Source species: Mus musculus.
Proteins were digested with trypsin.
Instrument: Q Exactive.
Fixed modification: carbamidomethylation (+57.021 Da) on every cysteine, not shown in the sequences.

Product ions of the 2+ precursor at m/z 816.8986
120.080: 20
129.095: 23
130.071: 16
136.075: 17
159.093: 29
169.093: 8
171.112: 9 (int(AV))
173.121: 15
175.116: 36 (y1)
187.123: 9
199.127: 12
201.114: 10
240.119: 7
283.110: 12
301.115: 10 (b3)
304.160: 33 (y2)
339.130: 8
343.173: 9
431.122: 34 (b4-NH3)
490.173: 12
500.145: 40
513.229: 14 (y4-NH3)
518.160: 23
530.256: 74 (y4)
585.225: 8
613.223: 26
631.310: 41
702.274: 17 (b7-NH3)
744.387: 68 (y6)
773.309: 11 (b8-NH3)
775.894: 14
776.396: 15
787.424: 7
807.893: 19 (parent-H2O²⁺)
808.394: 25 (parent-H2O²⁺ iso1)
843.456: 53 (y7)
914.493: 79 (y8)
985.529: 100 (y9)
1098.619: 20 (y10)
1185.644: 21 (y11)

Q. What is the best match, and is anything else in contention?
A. QGDM(ox)SLAAVLTPEER - 0.99

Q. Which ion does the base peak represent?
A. m/z 985.529 is identified as y9, representing the last 9 residues (AAVLTPEER), charge 1+.

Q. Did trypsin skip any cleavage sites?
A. Missed cleavages: none.